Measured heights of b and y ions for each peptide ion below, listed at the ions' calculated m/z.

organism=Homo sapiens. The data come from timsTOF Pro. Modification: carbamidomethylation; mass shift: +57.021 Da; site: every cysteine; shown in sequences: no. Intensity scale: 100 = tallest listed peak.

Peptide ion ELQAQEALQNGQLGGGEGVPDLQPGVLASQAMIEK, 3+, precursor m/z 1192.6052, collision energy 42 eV
(570.288, 59) b5;
(591.317, 100) y5;
(877.445, 78) y8;
(991.517, 32) y19^2+;
(1243.672, 39) y12;
(1310.634, 64) b12;
(1371.730, 55) y13;
(1484.814, 39) y14

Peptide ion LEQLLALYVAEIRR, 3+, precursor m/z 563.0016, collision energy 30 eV
(371.193, 97) b3;
(372.230, 91) y6^2+;
(453.761, 96) y7^2+;
(510.303, 63) y8^2+;
(658.906, 84) y11^2+;
(722.935, 100) y12^2+

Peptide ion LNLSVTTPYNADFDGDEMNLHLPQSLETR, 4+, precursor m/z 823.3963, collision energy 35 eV
(228.134, 40) b2;
(405.209, 40) y3;
(428.250, 45) b4;
(527.319, 13) b5;
(540.793, 100) y9^2+;
(605.325, 15) y5;
(628.366, 59) b6;
(654.357, 49) y11^2+;
(729.414, 33) b7;
(784.398, 35) y13^2+;
(826.467, 26) b8;
(830.437, 47) y7;
(870.423, 48) y15^2+;
(927.936, 56) y16^2+;
(943.521, 27) y8;
(989.530, 56) b9;
(1001.470, 48) y17^2+;
(1058.984, 51) y18^2+;
(1080.580, 12) y9;
(1094.502, 63) y19^2+;
(1151.524, 75) y20^2+;
(1174.529, 31) b21^2+;
(1193.664, 58) y10;
(1233.056, 67) y21^2+;
(1281.582, 35) y22^2+;
(1289.637, 43) b12

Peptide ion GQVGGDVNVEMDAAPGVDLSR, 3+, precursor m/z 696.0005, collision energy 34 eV
(285.156, 67) b3;
(372.206, 96) y7^2+;
(375.235, 50) y3;
(399.199, 47) b5;
(490.262, 62) y4;
(514.226, 38) b6;
(589.330, 40) y5;
(646.352, 100) y6;
(727.337, 15) b8;
(743.405, 88) y7;
(814.442, 73) y8;
(826.405, 91) b9;
(885.479, 63) y9;
(901.423, 77) y18^2+;
(955.448, 54) b10;
(1000.506, 42) y10

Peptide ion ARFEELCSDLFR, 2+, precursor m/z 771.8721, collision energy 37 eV
(322.187, 10) y2;
(435.271, 64) y3;
(504.257, 64) b4;
(633.299, 56) b5;
(746.383, 80) b6;
(797.361, 19) y6;
(910.445, 39) y7;
(993.446, 59) b8;
(1039.488, 48) y8;
(1108.473, 100) b9;
(1315.599, 18) y10

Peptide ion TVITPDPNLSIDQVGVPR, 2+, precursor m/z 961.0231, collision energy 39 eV
(201.123, 10) b2;
(272.172, 18) y2;
(314.207, 15) b3;
(371.240, 3) y3;
(415.255, 100) b4;
(428.262, 56) y4;
(512.308, 8) b5;
(527.330, 8) y5;
(627.335, 28) b6;
(655.389, 16) y6;
(724.388, 5) b7;
(770.416, 29) y7;
(838.430, 6) b8;
(883.500, 13) y8;
(951.515, 6) b9;
(970.532, 12) y9;
(1038.547, 4) b10;
(1083.616, 8) y10;
(1151.631, 8) b11;
(1197.659, 3) y11;
(1266.658, 2) b12;
(1294.711, 7) y12;
(1409.738, 5) y13;
(1493.785, 3) b14;
(1506.791, 12) y14;
(1607.839, 4) y15;
(1649.875, 3) b16

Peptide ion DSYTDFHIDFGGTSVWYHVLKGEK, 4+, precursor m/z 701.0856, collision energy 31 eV
(461.272, 55) y4;
(487.277, 78) y8^2+;
(574.356, 73) y5;
(580.317, 68) y9^2+;
(673.367, 92) y11^2+;
(673.424, 94) y6;
(729.273, 91) b6;
(752.401, 65) y13^2+;
(780.912, 98) y14^2+;
(810.483, 47) y7;
(911.960, 8) y16^2+;
(968.502, 34) y17^2+;
(973.547, 100) y8

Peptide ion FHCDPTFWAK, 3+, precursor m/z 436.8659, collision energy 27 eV
(285.135, 96) b2;
(329.126, 43) b5^2+;
(404.229, 100) y3;
(445.165, 53) b3;
(551.298, 67) y4;
(560.192, 50) b4;
(652.345, 22) y5;
(657.245, 24) b5;
(749.398, 21) y6;
(758.293, 18) b6;
(905.361, 18) b7